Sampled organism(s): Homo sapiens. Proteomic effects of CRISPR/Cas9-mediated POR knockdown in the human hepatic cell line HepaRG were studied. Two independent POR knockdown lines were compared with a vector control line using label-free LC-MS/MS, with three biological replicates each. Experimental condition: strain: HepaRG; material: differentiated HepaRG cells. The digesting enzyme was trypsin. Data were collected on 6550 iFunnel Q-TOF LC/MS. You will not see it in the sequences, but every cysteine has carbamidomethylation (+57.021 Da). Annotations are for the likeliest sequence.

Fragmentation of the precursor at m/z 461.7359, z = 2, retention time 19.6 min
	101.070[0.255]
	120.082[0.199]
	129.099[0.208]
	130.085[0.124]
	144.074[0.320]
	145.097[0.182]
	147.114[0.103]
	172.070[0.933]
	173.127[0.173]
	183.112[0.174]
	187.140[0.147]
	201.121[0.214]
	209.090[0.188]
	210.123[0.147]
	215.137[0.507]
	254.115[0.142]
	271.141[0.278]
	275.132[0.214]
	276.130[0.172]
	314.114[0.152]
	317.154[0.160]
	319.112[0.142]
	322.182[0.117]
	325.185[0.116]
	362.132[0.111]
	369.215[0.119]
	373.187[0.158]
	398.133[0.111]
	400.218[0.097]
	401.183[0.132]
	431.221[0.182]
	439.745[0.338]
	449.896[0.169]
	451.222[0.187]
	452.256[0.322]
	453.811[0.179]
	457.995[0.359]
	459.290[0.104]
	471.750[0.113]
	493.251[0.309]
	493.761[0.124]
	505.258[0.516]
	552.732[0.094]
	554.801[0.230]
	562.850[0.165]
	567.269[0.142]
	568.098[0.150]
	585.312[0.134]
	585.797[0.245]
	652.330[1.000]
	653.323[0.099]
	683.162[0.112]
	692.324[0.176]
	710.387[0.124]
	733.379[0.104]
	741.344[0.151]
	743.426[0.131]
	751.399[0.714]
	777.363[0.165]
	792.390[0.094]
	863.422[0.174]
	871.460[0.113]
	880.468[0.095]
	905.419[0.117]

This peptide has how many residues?
The peptide is 8 residues long.

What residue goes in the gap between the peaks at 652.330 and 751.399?
The spacing comes out at 99.069. That corresponds to valine (V), residue mass 99.068.

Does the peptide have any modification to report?
Yes. To report: carbamylation on the N-terminus.

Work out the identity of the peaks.
652.330 is y6; 172.070 is b1; 751.399 is y7; 505.258 is y5; 144.074 is a1; 271.141 is b2; 101.070 is immonium Q; 120.082 is immonium F; 431.221 is y4-17; 254.115 is b2-17; 401.183 is b3-17; 130.085 is y1-17; 733.379 is y7-18; 147.114 is y1

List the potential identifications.
[Carbamyl]-QVFGEATK, 85%

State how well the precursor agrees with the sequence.
Theoretical m/z 461.7351; mass error +1.8 ppm.

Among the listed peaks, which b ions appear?
b1 and b2.

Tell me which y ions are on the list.
y1, y5, y6 and y7.

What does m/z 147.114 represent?
Peak at m/z 147.114, assigned y1: the last residue (K), charge 1+.